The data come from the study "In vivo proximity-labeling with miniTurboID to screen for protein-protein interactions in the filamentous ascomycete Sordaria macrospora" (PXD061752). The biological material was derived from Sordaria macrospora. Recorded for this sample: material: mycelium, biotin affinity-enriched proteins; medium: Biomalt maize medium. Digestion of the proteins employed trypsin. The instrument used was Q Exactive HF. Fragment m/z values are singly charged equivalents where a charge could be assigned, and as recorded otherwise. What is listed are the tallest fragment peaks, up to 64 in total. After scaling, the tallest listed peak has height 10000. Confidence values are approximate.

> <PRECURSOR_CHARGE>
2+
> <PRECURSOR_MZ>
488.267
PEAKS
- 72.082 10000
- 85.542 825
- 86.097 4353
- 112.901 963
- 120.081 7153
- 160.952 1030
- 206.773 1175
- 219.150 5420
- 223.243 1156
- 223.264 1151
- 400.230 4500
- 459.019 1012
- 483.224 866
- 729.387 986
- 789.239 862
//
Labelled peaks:
400.230,y3+ +PQR
729.387,y6+ +TLD
219.150,a2+
72.082,V immonium
86.097,L/I immonium
120.081,F immonium
Ranked matches: {"VFTLDPQR": "85%", "something unlisted": "15%"}
Mods: none; Molecular formula: C44H70N12O13; Theoretical neutral mass: 974.5185 Da; Explained intensity: 78%; Residues the ladder does not order: V1-F2, T3-D5, P6-R8